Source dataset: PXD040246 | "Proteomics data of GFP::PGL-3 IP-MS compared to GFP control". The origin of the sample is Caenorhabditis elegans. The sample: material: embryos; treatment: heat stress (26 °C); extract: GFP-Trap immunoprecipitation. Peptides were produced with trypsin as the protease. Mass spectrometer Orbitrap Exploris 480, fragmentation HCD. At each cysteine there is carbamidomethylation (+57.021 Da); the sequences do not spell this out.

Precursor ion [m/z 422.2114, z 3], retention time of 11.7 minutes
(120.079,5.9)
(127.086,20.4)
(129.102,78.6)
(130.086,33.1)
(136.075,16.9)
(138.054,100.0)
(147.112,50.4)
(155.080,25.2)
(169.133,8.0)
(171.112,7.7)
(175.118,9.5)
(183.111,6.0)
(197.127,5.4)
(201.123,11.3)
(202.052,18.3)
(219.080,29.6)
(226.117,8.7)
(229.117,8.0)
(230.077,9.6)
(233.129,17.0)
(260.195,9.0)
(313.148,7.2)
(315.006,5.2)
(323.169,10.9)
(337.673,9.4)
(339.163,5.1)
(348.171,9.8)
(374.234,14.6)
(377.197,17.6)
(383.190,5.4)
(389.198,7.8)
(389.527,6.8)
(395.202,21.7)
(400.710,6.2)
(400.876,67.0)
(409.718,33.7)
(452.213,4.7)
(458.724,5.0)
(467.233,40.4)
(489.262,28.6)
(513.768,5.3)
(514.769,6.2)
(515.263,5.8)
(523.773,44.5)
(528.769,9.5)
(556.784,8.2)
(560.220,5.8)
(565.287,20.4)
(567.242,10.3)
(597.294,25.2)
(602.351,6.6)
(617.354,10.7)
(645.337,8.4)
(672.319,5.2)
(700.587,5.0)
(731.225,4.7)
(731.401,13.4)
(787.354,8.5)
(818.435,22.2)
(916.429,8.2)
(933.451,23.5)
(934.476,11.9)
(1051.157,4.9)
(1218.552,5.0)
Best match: AM[Oxidation]LDSNKDNLK
ID confidence: near certain
Elemental formula: C51H89N15O20S; Calculated mass: 1263.6129 Da; Precursor error: -0.4 ppm; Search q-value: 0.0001; Source protein: AP-3 complex subunit beta (apb-3, O45718); Protein positions: 33-43; Protein's organism: Caenorhabditis elegans; Residues the ladder does not order: none
Fragment assignments: 129.10 -> y1-H2O, 130.09 -> y1-NH3, 147.11 -> y1, 155.08 -> b2-CH4SO, 219.08 -> b2, 260.20 -> y2, 374.23 -> y3, 383.19 -> b4-CH4SO, 400.71 -> y7-H2O 2+, 400.88 -> prec-CH4SO 3+, 409.72 -> y7 2+, 458.72 -> y8-NH3 2+, 467.23 -> y8 2+, 489.26 -> y4, 514.77 -> y9-H2O 2+, 515.26 -> y9-NH3 2+, 523.77 -> y9 2+, 597.29 -> y10 2+, 617.35 -> y5, 731.40 -> y6, 818.44 -> y7, 916.43 -> y8-NH3, 933.45 -> y8